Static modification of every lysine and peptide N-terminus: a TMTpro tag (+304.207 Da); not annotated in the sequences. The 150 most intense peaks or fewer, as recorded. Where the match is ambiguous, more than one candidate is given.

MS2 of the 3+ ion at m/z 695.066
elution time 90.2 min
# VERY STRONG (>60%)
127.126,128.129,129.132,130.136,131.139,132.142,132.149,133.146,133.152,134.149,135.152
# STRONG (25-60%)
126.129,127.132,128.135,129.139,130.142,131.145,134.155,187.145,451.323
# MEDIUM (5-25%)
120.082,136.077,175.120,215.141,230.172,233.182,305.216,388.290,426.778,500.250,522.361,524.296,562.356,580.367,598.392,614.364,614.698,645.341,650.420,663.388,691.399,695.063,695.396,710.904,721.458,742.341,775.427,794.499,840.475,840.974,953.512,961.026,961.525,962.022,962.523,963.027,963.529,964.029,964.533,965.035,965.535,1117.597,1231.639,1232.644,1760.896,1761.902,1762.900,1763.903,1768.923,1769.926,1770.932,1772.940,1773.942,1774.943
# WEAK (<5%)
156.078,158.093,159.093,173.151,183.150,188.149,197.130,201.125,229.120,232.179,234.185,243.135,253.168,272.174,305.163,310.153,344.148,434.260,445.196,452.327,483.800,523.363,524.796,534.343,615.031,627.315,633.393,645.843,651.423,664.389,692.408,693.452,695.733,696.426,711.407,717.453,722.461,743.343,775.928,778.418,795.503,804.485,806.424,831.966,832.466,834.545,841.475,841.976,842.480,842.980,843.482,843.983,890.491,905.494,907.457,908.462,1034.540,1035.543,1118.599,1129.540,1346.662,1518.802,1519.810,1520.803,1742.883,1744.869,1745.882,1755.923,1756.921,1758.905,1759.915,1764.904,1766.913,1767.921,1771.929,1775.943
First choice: KDNPIEDELVFR, 99%
Calculated monoisotopic mass: 2082.1607 Da
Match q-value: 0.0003
Neutral mass: 2082.176 Da
Residues whose order the peaks leave open: P4-I5, V10-F11
Annotation: 120.082 immonium F | 126.129 reporter | 127.126 reporter | 127.132 reporter | 128.129 reporter | 128.135 reporter | 129.132 reporter | 129.139 reporter | 130.136 reporter | 130.142 reporter | 131.139 reporter | 131.145 reporter | 132.142 reporter | 132.149 reporter | 133.146 reporter | 133.152 reporter | 134.149 reporter | 134.155 reporter | 135.152 reporter | 158.093 y1-NH3+ | 175.120 y1+ | 305.163 y2-NH3+ | 305.216 whole tag | 426.778 b2++ | 483.800 b3++ | 534.343 y4+ | 663.388 y5+ | 664.389 y5+ M+1 | 695.063 precursor+++ | 695.396 precursor+++ M+1 | 695.733 precursor+++ M+2 | 710.904 b7++ | 711.407 b7++ M+1 | 775.427 b8++ | 775.928 b8++ M+1 | 778.418 y6+ | 831.966 b9++ | 832.466 b9++ M+1 | 834.545 b2-H2O+ | 907.457 y7+ | 908.462 y7+ M+1 | 1117.597 y9+ | 1118.599 y9+ M+1 | 1231.639 y10+ | 1232.644 y10+ M+1 | 1346.662 y11+

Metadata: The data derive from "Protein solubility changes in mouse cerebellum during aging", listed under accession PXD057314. Sampled organism(s): Mus musculus. Recorded for this sample: run type: fraction series; material: cerebellum; fraction: 64. Peptides were generated by digestion with trypsin. How were the spectra acquired? On Orbitrap Exploris 480, using HCD.